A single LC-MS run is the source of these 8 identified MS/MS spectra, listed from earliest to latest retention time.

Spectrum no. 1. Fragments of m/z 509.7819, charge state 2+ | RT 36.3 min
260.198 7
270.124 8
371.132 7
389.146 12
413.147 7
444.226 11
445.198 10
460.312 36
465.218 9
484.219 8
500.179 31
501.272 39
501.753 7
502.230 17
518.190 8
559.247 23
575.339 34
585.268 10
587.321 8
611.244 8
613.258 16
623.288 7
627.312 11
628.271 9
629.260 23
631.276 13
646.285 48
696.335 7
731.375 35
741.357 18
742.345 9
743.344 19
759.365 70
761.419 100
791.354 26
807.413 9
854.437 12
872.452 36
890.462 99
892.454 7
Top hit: KEWDSLLK, 0.99
Peak identities:
260.198 y2
460.312 y4
575.339 y5
761.419 y6
890.462 y7
444.226 b3
559.247 b4
646.285 b5
759.365 b6
872.452 b7
628.271 b5-H2O
629.260 b5-NH3
741.357 b6-H2O
742.345 b6-NH3
854.437 b7-H2O
731.375 a6
501.272 prec-NH3^2+
371.132 int WDS-H2O
389.146 int WDS
502.230 int WDSL
518.190 int EWDS

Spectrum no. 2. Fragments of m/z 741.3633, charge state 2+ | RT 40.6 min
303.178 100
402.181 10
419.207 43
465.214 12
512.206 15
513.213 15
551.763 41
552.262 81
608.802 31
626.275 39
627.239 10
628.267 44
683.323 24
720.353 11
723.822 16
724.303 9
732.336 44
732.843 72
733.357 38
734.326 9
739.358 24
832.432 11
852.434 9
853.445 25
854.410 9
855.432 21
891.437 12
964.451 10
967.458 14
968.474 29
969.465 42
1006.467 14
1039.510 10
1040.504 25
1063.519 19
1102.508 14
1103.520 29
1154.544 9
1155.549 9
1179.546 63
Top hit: RFDVGSGLTMDQR, 0.90
Peak identities:
303.178 y2
964.451 y9
1063.519 y10
419.207 b3
832.432 b8
1179.546 b11
402.181 b3-NH3
732.843 prec-NH3^2+
Apparently also in the isolation window: DPNNADLLYC[Carbamidomethyl]QR/2 at m/z 739.84, with b5 512.206, y4 626.275, b6 627.239, y5 739.358

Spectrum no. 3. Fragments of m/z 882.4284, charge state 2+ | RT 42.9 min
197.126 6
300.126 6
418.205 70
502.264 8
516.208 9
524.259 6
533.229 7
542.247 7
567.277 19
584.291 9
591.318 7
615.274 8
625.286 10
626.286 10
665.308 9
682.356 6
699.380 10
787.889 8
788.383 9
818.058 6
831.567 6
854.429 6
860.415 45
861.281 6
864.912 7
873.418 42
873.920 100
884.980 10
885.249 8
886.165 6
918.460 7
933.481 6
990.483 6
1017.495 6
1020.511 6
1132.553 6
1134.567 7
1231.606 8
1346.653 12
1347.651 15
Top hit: RGWTTWTTAAVDNER, 0.90
Peak identities:
418.205 y3
533.229 y4
788.383 b6
990.483 b8
1132.553 b10
1231.606 b11
1346.653 b12
516.208 y4-NH3
615.274 y5-NH3
584.291 b5-H2O
665.308 b12-NH3^2+
873.418 prec-H2O^2+
873.920 prec-NH3^2+
1347.651 b12 M+1

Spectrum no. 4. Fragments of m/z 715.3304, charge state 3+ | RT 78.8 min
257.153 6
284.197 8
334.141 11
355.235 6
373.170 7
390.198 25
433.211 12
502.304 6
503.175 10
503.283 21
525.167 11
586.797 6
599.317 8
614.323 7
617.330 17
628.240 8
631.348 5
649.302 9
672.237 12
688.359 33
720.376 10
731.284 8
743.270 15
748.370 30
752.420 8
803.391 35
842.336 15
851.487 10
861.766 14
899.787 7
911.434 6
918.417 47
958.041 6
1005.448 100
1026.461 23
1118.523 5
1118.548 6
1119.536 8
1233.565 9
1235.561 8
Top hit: LAVAFDMYDISDDGQIDQK, 0.99
Peak identities:
390.198 y3
503.283 y4
631.348 y5
688.359 y6
803.391 y7
918.417 y8
1005.448 y9
1118.523 y10
1233.565 y11
284.197 b3
355.235 b4
502.304 b5
617.330 b6
748.370 b7
911.434 b8
1026.461 b9
373.170 y3-NH3
599.317 b6-H2O
720.376 a7
334.141 int AFD
433.211 int VAFD
525.167 int DMYD

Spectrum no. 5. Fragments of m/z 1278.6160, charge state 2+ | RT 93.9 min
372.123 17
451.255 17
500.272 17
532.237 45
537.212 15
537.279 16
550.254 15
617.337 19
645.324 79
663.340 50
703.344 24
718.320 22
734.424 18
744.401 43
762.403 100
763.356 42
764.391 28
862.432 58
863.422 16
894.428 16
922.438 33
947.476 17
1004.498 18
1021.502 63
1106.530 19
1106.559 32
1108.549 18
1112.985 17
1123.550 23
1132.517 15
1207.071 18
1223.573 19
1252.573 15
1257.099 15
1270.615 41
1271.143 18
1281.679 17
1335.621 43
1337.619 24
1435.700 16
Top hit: LGYDTIVC[Carbamidomethyl]VTVNDPFVC[Carbamidomethyl]QAWAK, 0.90
Peak identities:
763.356 y6
862.432 y7
1106.559 y9
1335.621 y11
550.254 b5
663.340 b6
762.403 b7
922.438 b8
1021.502 b9
532.237 b5-H2O
645.324 b6-H2O
744.401 b7-H2O

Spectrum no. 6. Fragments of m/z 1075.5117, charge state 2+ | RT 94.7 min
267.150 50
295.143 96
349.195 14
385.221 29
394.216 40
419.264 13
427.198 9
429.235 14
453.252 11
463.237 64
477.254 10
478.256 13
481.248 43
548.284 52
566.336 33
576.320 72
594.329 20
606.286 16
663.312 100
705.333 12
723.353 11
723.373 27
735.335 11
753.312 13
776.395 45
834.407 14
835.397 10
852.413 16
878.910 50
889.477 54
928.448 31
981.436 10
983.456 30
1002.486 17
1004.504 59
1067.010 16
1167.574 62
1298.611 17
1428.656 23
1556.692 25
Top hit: FFVSIEEMYDIIDYTHK, 0.99
Peak identities:
385.221 y3
548.284 y4
663.312 y5
776.395 y6
889.477 y7
1004.504 y8
1167.574 y9
1298.611 y10
1556.692 y12
835.397 y13^2+
878.910 y14^2+
928.448 y15^2+
295.143 b2
394.216 b3
481.248 b4
594.329 b5
723.373 b6
852.413 b7
983.456 b8
705.333 y11-H2O^2+
463.237 b4-H2O
576.320 b5-H2O
834.407 b7-H2O
267.150 a2
453.252 a4
566.336 a5
1067.010 prec-NH3^2+
429.235 int VSIE

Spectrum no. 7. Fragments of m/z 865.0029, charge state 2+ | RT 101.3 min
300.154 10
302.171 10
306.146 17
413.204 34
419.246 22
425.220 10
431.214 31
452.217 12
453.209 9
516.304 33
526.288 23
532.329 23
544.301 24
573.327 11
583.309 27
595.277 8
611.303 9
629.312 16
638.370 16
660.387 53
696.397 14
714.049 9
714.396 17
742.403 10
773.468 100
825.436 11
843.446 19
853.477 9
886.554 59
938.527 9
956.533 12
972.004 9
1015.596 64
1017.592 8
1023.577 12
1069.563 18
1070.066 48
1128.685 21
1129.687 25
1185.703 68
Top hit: TISELGLEILQIMLR, 0.99
Peak identities:
419.246 y3
532.329 y4
660.387 y5
773.468 y6
886.554 y7
1015.596 y8
1128.685 y9
1185.703 y10
302.171 b3
431.214 b4
544.301 b5
714.396 b7
843.446 b8
956.533 b9
413.204 b4-H2O
526.288 b5-H2O
583.309 b6-H2O
696.397 b7-H2O
825.436 b8-H2O
938.527 b9-H2O
516.304 a5
300.154 int ELG
1129.687 y9 M+1

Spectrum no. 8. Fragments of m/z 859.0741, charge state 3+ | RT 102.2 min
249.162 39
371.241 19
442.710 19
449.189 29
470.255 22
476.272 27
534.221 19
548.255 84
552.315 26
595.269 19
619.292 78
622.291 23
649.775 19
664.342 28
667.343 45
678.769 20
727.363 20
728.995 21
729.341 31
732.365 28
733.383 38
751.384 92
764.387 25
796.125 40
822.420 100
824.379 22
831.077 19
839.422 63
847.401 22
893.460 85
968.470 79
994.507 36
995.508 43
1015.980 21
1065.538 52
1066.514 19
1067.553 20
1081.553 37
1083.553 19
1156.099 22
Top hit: SNAEDIVQEMLTYLETADYTIR, 0.90
Peak identities:
552.315 y4
667.343 y5
839.422 y7
968.470 y8
1081.553 y9
729.341 b7
371.241 y3-H2O

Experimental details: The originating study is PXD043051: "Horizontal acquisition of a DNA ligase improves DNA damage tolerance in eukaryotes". The analysed material came from Adineta vaga. Bdelloid rotifer Adineta vaga was exposed to X-ray radiation and its soluble proteome was compared with non-irradiated animals at several times after irradiation. The aim was to find proteins induced by ionizing radiation, such as a horizontally acquired DNA ligase. Proteins were proteolysed with trypsin. Recorded on timsTOF Pro.